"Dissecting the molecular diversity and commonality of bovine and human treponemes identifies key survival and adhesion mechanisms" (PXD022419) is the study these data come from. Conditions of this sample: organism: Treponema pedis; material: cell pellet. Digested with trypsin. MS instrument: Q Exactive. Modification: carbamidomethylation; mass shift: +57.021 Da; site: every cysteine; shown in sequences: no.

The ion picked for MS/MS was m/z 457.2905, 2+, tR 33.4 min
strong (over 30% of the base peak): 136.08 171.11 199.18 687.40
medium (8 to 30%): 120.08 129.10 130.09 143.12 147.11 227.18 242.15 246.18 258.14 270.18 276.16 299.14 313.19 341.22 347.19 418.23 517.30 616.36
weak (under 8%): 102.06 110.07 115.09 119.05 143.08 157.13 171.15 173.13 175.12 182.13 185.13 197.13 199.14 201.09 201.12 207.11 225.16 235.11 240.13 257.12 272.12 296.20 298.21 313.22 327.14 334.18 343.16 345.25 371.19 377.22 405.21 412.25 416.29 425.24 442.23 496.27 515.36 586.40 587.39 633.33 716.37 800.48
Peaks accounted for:
- imm E, 102.06
- y1-18, 129.10
- y1-17, 130.09
- y1, 147.11
- a2, 199.18
- b2, 227.18
- internal VAA, 242.15
- y2-18, 258.14
- internal AVV, 270.18
- internal AAE, 272.12
- y2, 276.16
- b3, 298.21
- internal AVVA, 341.22
- y3, 347.19
- internal VAAE, 371.19
- y4, 418.23
- y5, 517.30
- y6, 616.36
- y7, 687.40
- y8, 800.48
Candidate sequences:
  LIAVVAAEK (confidence 99%)
Precursor mass error: +2.2 ppm; Share of listed intensity explained: 56%; Bond coverage: 8 of 8; Precursor neutral mass: 912.566 Da